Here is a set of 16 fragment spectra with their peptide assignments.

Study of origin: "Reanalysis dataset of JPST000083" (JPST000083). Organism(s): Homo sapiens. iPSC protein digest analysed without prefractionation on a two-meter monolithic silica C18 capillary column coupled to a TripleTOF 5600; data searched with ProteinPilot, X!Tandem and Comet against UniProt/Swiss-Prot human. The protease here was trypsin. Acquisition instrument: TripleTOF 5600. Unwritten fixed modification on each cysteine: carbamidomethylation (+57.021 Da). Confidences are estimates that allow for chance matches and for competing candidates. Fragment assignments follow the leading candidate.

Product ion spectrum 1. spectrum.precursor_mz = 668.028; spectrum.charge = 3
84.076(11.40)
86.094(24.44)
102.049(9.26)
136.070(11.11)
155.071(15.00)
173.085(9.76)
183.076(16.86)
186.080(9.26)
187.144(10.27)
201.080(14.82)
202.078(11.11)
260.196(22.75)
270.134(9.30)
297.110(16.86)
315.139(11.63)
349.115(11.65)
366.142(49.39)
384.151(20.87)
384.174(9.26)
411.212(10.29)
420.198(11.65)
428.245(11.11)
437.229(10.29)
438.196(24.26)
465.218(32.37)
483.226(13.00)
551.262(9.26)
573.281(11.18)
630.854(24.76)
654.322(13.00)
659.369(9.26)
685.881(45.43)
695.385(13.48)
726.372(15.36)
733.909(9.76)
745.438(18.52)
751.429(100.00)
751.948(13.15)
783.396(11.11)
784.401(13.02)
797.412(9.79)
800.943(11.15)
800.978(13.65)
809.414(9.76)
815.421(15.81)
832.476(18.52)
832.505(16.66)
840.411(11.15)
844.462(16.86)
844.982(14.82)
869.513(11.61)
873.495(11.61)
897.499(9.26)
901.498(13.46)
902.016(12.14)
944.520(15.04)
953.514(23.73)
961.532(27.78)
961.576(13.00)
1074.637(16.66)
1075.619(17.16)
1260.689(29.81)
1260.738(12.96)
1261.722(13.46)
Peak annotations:
- y2, 260.196
- y6, 745.438
- y7, 832.476
- y8, 961.532
- y10, 1260.689
- y10++, 630.854
- y12++, 751.429
- y13++, 800.943
- y14++, 844.462
- y15++, 901.498
- y11-H2O++, 685.881
- b2-H2O, 183.076
- b4-H2O, 384.151
- b5-H2O, 483.226
- Imm-L/I, 86.094
Assignment: EANSVLQWLESKEEVLK (almost certain)
Calculated mass: 2001.0419 Da
Organism: Homo sapiens
Observed mass: 2001.062 Da

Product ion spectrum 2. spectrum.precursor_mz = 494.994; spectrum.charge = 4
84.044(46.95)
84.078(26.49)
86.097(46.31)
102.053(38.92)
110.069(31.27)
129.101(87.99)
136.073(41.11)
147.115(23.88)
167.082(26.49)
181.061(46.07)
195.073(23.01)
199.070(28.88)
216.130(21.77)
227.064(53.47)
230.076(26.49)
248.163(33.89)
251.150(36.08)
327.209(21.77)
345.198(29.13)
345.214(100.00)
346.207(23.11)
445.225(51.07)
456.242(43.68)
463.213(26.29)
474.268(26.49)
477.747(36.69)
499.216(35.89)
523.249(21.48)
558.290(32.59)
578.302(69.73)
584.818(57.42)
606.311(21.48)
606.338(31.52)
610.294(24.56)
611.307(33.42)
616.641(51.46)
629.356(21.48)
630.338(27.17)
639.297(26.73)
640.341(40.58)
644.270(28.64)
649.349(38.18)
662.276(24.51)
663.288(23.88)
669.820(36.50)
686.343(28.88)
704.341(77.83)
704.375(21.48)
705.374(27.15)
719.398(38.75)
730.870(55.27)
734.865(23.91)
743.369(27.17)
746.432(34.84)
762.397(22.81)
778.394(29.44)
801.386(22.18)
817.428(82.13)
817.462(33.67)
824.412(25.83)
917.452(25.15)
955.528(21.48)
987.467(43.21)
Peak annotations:
- y1, 147.115
- y2, 248.163
- y3, 345.214
- y6, 704.341
- y7, 817.428
- y8++, 477.747
- y10++, 584.818
- y12++, 730.870
- y15+++, 578.302
- y16+++, 616.641
- y1-H2O, 129.101
- y3-H2O, 327.209
- y4-H2O, 456.242
- y6-H2O, 686.343
- y11-H2O++, 640.341
- b2-H2O, 227.064
- b5-H2O, 499.216
- b6-H2O, 662.276
- IH internal, 251.150
- Imm-E-H2O, 84.044
- Imm-L/I, 86.097
- Imm-H, 110.069
- Imm-Y, 136.073
Assignment: EDGSKYETIHLTEEPTK (almost certain)
Calculated mass: 1975.9375 Da
Organism: Homo sapiens
Observed mass: 1975.947 Da

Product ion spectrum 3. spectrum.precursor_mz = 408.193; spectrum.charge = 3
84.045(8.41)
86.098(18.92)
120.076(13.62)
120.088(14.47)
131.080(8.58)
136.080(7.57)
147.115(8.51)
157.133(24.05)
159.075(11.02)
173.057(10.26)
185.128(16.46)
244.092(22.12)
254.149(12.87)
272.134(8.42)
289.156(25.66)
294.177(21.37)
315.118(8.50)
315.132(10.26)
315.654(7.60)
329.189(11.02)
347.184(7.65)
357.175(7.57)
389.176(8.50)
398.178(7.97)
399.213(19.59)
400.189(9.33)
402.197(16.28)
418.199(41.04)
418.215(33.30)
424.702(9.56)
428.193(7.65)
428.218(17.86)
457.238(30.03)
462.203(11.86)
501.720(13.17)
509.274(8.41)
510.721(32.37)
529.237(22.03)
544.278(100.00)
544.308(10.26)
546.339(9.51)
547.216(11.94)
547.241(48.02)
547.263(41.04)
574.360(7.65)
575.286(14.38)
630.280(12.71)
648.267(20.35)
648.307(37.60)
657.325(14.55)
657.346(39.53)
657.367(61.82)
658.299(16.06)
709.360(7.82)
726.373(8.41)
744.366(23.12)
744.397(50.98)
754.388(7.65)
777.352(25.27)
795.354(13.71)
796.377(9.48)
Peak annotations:
- y2, 289.156
- y3, 418.199
- y4, 547.241
- y5, 648.307
- y6, 795.354
- y6++, 398.178
- y8++, 462.203
- b2, 185.128
- b4, 357.175
- b5, 428.218
- b6, 575.286
- y2-NH3, 272.134
- y3-H2O, 400.189
- y4-H2O, 529.237
- y5-H2O, 630.280
- y6-H2O, 777.352
- y6-H2O++, 389.176
- y7-H2O++, 424.702
- y9-H2O++, 510.721
- a2, 157.133
- prec-H2O+++, 402.197
- DGA internal, 244.092
- Imm-E-H2O, 84.045
- Imm-L/I, 86.098
Assignment: ALDGAFTEENR (almost certain)
Calculated mass: 1221.5626 Da
Organism: Homo sapiens
Observed mass: 1221.557 Da

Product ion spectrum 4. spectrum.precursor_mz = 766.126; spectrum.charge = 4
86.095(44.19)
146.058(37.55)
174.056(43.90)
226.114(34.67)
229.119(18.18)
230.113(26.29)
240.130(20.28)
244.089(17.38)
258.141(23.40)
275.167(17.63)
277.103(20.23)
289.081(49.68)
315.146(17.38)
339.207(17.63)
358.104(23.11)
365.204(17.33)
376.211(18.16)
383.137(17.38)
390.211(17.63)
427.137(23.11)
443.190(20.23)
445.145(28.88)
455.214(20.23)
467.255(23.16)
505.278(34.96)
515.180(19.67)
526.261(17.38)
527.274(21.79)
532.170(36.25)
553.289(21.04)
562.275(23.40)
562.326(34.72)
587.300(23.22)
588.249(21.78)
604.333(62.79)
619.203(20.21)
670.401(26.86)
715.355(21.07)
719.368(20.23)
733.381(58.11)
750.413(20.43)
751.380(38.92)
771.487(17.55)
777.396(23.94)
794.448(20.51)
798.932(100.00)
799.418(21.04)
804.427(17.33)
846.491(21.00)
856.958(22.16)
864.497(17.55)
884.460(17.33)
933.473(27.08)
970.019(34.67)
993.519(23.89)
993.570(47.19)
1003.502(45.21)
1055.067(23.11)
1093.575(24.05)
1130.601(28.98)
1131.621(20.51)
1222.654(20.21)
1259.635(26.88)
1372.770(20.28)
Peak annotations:
- y2, 275.167
- y5, 604.333
- y6, 733.381
- y8, 993.519
- y9, 1130.601
- y12++, 750.413
- y13++, 798.932
- y17++, 970.019
- y19++, 1055.067
- b1, 174.056
- b2, 289.081
- y2-NH3, 258.141
- y5-NH3, 587.300
- y6-H2O, 715.355
- b3-H2O, 358.104
- b4-H2O, 445.145
- b5-H2O, 532.170
- b6-H2O, 619.203
- SAA internal, 230.113
- PQL internal, 339.207
- Imm-L/I, 86.095
Assignment: [Acetyl]-MDSSSSSSAAGLGAVDPQLQHFIEVETQK (highly likely)
Calculated mass: 3060.4346 Da
Organism: Homo sapiens
Observed mass: 3060.475 Da

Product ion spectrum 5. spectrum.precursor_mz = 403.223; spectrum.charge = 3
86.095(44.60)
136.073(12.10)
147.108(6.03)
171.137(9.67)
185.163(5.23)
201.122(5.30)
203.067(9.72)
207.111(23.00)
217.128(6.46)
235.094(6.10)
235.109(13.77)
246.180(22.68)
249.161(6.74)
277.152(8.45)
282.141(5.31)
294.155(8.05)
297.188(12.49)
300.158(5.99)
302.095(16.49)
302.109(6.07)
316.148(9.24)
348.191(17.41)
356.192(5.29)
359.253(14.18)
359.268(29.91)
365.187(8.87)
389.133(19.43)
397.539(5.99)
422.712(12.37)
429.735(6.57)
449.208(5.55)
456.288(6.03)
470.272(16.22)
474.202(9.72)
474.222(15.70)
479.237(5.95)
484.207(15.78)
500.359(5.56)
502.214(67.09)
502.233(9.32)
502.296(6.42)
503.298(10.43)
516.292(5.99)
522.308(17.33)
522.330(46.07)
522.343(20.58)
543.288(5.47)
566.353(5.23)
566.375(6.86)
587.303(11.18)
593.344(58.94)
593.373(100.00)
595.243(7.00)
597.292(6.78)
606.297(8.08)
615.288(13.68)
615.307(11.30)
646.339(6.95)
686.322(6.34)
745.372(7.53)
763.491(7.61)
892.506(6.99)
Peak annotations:
- y2, 246.180
- y3, 359.268
- y4, 522.330
- y5, 593.373
- y5++, 297.188
- y8, 892.506
- b2, 201.122
- b3, 316.148
- b5, 502.214
- b6, 615.307
- b7, 686.322
- b5-H2O, 484.207
- b6-H2O, 597.292
- a5, 474.222
- a6, 587.303
- SD internal, 203.067
- AY-CO internal, 207.111
- AY internal, 235.109
- YL-CO internal, 249.161
- YL internal, 277.152
- IAY internal, 348.191
- SDEG internal, 389.133
- Imm-L/I, 86.095
- Imm-Y, 136.073
Assignment: ISDEGIAYLVK (almost certain)
Calculated mass: 1206.6496 Da
Organism: Homo sapiens
Observed mass: 1206.647 Da

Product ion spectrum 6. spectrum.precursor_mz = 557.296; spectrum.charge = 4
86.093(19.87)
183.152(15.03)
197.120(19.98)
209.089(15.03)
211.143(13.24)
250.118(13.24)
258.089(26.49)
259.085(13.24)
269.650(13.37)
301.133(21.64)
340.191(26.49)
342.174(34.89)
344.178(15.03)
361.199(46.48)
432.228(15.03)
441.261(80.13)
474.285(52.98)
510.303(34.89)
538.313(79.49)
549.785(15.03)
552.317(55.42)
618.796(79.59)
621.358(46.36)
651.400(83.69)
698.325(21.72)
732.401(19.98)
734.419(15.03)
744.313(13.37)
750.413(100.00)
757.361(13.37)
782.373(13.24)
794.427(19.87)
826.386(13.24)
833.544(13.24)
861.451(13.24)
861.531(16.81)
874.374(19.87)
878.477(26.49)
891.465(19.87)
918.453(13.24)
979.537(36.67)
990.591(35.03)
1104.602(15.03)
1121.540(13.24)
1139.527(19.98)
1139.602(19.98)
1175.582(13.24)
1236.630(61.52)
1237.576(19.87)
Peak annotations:
- y2, 361.199
- y3, 474.285
- y4, 621.358
- y8, 1139.527
- y9++, 618.796
- b5, 538.313
- b6, 651.400
- b8, 861.531
- b9, 990.591
- y2-NH3, 344.178
- y5-H2O, 732.401
- y8-H2O, 1121.540
- PLE internal, 340.191
- PPFPL internal, 552.317
- PLEPCT internal, 698.325
Assignment: VPPFPLPLEPCTQEFLWR (highly likely)
Calculated mass: 2225.1343 Da
Organism: Homo sapiens
Observed mass: 2225.155 Da

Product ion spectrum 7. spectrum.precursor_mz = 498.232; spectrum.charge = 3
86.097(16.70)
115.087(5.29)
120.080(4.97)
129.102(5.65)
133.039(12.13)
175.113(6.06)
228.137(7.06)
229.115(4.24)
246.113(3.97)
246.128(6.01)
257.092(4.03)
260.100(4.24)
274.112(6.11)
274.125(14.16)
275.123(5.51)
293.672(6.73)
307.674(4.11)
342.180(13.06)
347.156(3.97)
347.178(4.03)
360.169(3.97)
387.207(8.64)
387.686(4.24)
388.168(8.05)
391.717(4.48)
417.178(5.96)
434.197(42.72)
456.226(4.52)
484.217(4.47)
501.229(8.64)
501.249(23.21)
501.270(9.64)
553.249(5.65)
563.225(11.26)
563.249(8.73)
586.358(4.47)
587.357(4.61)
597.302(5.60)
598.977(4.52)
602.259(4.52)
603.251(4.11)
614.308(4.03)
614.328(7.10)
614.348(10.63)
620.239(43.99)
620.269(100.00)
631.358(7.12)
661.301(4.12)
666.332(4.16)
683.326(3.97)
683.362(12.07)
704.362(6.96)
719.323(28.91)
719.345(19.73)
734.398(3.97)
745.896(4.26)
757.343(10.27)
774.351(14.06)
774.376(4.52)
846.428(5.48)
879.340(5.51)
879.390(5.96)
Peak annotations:
- y4, 434.197
- y5, 563.249
- y6, 620.269
- y7, 719.323
- y7++, 360.169
- b2, 274.125
- b3, 387.207
- b4, 501.249
- b5, 614.328
- b6, 774.376
- y4-NH3, 417.178
- y6-H2O, 602.259
- b4-NH3, 484.217
- b5-NH3, 597.302
- b6-NH3, 757.343
- a2, 246.128
- CLN internal, 388.168
- Imm-L/I, 86.097
Assignment: LCLNICVGESGDR (almost certain)
Calculated mass: 1491.6810 Da
Organism: Homo sapiens
Observed mass: 1491.674 Da

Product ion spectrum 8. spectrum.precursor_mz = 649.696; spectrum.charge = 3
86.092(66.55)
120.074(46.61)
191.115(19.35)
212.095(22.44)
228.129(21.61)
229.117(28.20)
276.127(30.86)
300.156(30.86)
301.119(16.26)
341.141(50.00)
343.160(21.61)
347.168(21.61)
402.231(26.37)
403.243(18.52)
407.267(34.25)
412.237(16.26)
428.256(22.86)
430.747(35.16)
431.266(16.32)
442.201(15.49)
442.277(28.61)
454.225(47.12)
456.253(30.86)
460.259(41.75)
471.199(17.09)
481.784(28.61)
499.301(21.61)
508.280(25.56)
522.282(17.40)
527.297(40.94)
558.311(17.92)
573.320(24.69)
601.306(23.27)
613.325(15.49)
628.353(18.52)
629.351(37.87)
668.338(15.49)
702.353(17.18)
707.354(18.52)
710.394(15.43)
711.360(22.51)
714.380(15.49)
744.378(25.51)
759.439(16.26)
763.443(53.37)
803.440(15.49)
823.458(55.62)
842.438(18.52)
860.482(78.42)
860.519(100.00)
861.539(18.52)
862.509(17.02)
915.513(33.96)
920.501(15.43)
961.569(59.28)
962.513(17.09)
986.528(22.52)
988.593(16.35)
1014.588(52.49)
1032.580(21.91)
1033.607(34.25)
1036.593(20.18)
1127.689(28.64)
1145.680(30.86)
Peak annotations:
- y3, 407.267
- y6, 763.443
- y7, 860.482
- y7++, 430.747
- y9, 1032.580
- b4, 343.160
- b5, 456.253
- b10, 986.528
- y9-NH3++, 508.280
- y11-H2O++, 628.353
Assignment: GGLDLAFQLATPNEIFLK (highly likely)
Calculated mass: 1946.0513 Da
Organism: Homo sapiens
Observed mass: 1946.066 Da

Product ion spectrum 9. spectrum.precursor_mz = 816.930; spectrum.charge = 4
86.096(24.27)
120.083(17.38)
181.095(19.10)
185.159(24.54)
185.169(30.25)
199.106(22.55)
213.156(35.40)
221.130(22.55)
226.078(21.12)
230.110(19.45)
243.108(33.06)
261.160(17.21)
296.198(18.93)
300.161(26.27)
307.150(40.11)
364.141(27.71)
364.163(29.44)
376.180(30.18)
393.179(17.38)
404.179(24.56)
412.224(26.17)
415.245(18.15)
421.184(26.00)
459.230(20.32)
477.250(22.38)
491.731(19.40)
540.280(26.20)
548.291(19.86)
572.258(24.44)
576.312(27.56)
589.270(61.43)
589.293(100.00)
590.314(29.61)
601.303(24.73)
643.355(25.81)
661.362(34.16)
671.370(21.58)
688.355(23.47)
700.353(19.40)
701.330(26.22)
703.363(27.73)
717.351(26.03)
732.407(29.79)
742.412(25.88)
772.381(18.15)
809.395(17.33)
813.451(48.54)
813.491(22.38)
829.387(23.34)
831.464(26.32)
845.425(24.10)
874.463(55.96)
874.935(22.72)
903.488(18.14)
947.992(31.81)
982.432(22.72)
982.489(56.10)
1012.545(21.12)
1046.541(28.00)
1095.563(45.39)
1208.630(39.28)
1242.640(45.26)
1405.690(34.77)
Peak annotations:
- y3, 421.184
- y5, 589.270
- y8++, 491.731
- y11, 1405.690
- b2, 213.156
- b5, 576.312
- b8, 831.464
- y5-NH3, 572.258
- b3-H2O, 296.198
- b6-H2O, 671.370
- b7-H2O, 742.412
- b8-H2O, 813.451
- TQY internal, 393.179
- PTVNQ internal, 540.280
- Imm-L/I, 86.096
- Imm-F, 120.083
Assignment: VLTFDLAAPTVNQFLTQYFLHQQPANCK (highly likely)
Calculated mass: 3263.6438 Da
Organism: Homo sapiens
Observed mass: 3263.691 Da

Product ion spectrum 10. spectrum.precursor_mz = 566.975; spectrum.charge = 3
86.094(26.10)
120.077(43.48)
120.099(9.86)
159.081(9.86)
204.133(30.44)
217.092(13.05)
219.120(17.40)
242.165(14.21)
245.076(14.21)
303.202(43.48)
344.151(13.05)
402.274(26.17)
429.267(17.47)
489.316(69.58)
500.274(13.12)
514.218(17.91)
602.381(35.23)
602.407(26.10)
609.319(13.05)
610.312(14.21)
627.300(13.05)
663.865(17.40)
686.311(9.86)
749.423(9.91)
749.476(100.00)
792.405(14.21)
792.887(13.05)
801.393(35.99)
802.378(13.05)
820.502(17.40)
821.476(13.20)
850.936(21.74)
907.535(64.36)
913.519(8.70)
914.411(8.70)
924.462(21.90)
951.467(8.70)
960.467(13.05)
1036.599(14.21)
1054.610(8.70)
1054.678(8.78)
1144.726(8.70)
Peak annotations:
- y2, 204.133
- y3, 303.202
- y4, 402.274
- y5, 489.316
- y6, 602.381
- y8, 820.502
- y9, 907.535
- y10, 1054.610
- y10-H2O, 1036.599
- b5-H2O, 514.218
- b6-H2O, 627.300
- Imm-L/I, 86.094
Assignment: LSDESIFSAFLSVVGK (highly likely)
Calculated mass: 1697.8876 Da
Organism: Homo sapiens
Observed mass: 1697.903 Da

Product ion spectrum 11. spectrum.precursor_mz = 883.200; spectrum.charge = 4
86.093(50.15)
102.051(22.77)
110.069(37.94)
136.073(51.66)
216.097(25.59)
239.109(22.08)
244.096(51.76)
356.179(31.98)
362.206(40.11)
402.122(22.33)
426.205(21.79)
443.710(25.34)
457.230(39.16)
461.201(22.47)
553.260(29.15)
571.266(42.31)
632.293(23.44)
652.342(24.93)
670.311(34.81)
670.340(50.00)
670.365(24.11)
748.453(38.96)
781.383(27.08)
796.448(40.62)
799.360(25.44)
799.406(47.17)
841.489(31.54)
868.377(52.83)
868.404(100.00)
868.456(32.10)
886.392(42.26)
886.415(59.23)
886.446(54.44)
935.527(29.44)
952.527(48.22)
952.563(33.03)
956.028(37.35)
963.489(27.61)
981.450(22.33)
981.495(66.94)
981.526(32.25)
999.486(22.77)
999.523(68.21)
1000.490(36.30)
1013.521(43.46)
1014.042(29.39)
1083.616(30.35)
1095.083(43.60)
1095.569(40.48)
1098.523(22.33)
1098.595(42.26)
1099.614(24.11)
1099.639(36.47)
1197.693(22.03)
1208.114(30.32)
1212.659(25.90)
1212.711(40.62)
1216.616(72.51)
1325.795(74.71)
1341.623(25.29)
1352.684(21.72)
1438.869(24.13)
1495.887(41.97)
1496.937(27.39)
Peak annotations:
- y3, 362.206
- y7, 796.448
- y8, 952.527
- y9, 1099.614
- y10, 1212.711
- y11, 1325.795
- y12, 1438.869
- y13, 1495.887
- y13++, 748.453
- y15++, 841.489
- y17++, 956.028
- y18++, 1013.521
- y19++, 1095.083
- y21++, 1216.616
- b3, 356.179
- b4, 457.230
- b5, 571.266
- b6, 670.340
- b7, 799.360
- b8, 886.415
- b8++, 443.710
- b9, 999.486
- b12, 1341.623
- y8-NH3, 935.527
- y21-NH3++, 1208.114
- b5-H2O, 553.260
- b7-H2O, 781.383
- b8-H2O, 868.404
- b9-H2O, 981.495
- NE internal, 244.096
- Imm-H, 110.069
- Imm-Y, 136.073
Assignment: FAHTNVESLVNEYDDNGEGIILFRPSHLTNK (almost certain)
Calculated mass: 3528.7274 Da
Organism: Homo sapiens
Observed mass: 3528.771 Da

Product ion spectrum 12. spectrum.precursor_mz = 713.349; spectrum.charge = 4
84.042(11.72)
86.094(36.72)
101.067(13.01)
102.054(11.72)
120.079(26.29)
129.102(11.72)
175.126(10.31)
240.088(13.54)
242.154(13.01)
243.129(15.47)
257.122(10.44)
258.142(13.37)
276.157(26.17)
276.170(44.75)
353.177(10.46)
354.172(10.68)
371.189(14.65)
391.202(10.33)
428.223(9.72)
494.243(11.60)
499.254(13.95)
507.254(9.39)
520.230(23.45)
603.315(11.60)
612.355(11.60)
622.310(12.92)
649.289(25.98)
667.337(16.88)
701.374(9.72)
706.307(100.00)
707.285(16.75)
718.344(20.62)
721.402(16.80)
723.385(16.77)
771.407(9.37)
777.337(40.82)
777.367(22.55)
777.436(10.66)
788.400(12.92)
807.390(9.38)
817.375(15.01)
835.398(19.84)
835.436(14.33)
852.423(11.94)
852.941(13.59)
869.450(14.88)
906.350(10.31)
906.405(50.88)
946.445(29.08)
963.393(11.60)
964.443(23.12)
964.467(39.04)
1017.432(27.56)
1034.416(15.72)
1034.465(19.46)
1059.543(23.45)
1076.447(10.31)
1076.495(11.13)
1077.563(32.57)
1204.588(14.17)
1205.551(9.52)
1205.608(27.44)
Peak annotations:
- y2, 276.170
- y3, 391.202
- y4, 520.230
- y5, 649.289
- y6, 706.307
- y7, 777.337
- y8, 906.405
- y9, 1034.465
- b4, 494.243
- b5, 622.310
- b8, 835.398
- b9, 964.443
- b10, 1077.563
- b11, 1205.608
- b11++, 603.315
- b12++, 667.337
- b14++, 788.400
- b16++, 852.423
- y9-NH3, 1017.432
- b7-H2O, 718.344
- b9-H2O, 946.445
- b10-H2O, 1059.543
- b18-NH3++, 964.467
- a1, 102.054
- LQ internal, 242.154
- ELQQ internal, 499.254
- Imm-L/I, 86.094
Assignment: EQVHQGGVELQQLEAGLQEAGEEDTR (highly likely)
Calculated mass: 2849.3428 Da
Organism: Homo sapiens
Observed mass: 2849.367 Da

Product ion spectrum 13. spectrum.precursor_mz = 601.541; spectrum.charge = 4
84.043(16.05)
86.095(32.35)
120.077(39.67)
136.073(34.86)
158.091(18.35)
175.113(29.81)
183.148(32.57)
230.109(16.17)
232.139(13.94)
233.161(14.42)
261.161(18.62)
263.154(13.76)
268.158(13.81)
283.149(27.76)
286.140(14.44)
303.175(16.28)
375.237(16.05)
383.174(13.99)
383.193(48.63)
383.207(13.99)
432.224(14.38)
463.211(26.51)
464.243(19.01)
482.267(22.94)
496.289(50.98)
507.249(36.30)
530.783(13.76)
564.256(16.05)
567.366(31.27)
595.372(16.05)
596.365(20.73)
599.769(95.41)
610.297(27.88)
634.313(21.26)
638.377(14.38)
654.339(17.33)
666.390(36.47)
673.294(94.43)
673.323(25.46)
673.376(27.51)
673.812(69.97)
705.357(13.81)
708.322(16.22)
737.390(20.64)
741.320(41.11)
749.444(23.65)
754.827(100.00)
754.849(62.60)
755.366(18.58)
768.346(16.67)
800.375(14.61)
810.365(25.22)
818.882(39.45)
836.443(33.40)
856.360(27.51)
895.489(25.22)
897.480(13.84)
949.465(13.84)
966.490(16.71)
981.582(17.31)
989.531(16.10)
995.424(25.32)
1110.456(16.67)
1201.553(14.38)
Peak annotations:
- y2, 232.139
- y3, 303.175
- y4, 463.211
- y6, 741.320
- y7, 856.360
- y10++, 599.769
- y11++, 673.294
- y12++, 754.827
- b7, 666.390
- b9, 895.489
- y1-NH3, 158.091
- y8-NH3, 995.424
- y9-NH3, 1110.456
- a2, 183.148
- IGD internal, 286.140
- PIGD internal, 383.193
- PIGDV internal, 482.267
- Imm-L/I, 86.095
Assignment: LPIGDVATQYFADRDMFCAGR (highly likely)
Calculated mass: 2402.1147 Da
Organism: Homo sapiens
Observed mass: 2402.135 Da

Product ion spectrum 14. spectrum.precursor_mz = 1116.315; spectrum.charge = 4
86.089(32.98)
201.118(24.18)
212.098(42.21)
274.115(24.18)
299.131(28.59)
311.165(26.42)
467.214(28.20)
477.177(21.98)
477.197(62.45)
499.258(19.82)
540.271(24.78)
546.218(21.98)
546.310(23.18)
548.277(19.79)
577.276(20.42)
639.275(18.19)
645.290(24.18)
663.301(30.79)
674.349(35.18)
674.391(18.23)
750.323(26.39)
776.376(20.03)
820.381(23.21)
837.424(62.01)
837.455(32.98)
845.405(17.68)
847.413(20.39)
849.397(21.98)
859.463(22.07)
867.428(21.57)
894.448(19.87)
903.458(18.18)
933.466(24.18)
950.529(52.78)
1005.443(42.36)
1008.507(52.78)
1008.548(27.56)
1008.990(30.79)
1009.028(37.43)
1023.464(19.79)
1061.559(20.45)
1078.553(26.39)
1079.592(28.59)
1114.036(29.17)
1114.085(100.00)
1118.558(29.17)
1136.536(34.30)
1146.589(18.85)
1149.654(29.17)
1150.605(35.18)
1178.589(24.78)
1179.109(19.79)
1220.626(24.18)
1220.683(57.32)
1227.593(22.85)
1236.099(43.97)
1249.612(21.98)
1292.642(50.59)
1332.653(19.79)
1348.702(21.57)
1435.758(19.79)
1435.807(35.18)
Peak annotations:
- y5, 674.349
- y6, 837.424
- y8, 1078.553
- y10, 1220.626
- y11, 1348.702
- y18++, 1008.507
- y20++, 1114.036
- y21++, 1178.589
- y22++, 1236.099
- y23++, 1292.642
- b2, 274.115
- b6, 750.323
- b10, 1136.536
- b11, 1249.612
- y6-NH3, 820.381
- y7-NH3, 933.466
- y16-NH3++, 894.448
- b9-H2O, 1005.443
- b12-H2O, 1332.653
- PTYD internal, 477.197
- PTYDVS internal, 663.301
Assignment: WSPTYDVSSILTSIQSLLDEPNPNSPANSQAAQLYQENKR (highly likely)
Calculated mass: 4461.1725 Da
Observed mass: 4461.231 Da

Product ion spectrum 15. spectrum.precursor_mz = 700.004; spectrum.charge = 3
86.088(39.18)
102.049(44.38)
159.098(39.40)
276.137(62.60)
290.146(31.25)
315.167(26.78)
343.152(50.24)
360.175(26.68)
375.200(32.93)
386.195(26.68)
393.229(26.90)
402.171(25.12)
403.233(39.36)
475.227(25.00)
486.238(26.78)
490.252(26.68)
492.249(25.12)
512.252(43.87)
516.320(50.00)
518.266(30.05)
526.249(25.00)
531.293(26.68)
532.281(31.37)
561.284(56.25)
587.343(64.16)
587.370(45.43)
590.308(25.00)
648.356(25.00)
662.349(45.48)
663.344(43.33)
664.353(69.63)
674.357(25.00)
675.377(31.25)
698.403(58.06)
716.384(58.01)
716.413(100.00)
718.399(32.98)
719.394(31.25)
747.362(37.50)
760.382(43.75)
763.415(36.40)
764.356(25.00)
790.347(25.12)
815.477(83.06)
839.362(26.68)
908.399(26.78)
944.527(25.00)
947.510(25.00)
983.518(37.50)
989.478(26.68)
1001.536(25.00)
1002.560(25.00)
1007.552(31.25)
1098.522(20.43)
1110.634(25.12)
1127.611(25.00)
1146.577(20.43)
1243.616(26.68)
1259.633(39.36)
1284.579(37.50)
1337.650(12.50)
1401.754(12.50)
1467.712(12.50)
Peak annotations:
- y2, 290.146
- y3, 403.233
- y4, 516.320
- y5, 587.343
- y6, 716.384
- y7, 815.477
- y9, 1001.536
- y11, 1259.633
- b2, 276.137
- b3, 375.200
- b4, 561.284
- b6, 839.362
- y9-H2O, 983.518
Assignment: FQVWDYEEGEVEALLDR (almost certain)
Calculated mass: 2096.9691 Da
Organism: Homo sapiens
Observed mass: 2096.990 Da

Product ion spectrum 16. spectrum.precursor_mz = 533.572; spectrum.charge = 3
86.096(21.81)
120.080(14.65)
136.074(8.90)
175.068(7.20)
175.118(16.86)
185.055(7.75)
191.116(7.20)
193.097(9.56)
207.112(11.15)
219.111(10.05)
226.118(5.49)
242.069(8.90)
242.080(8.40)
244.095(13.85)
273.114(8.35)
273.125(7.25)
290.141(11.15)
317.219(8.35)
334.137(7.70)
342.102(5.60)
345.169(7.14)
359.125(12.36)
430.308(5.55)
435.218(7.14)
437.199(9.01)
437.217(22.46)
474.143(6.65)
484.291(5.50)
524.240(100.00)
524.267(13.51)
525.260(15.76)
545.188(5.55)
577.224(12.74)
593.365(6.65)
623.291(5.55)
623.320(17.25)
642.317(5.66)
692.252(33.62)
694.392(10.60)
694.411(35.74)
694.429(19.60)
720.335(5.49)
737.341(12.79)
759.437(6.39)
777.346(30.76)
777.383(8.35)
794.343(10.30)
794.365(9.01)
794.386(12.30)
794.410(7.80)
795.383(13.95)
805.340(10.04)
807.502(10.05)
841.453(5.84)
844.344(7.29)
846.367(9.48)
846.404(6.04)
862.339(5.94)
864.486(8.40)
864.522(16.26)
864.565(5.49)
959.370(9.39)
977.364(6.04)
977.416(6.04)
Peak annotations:
- y1, 175.118
- y2, 290.141
- y3, 437.217
- y4, 524.240
- y5, 623.320
- y7, 794.386
- b2, 219.111
- b3, 334.137
- b5, 577.224
- b6, 692.252
- b7, 805.340
- y2-NH3, 273.114
- y6-NH3, 720.335
- y7-NH3, 777.346
- b8-H2O, 844.344
- b9-NH3, 959.370
- a2, 191.116
- DQ internal, 244.095
- DQDD internal, 474.143
- Imm-L/I, 86.096
- Imm-F, 120.080
Assignment: FADQDDIGNVSFDR (almost certain)
Calculated mass: 1597.7009 Da
Organism: Homo sapiens
Observed mass: 1597.694 Da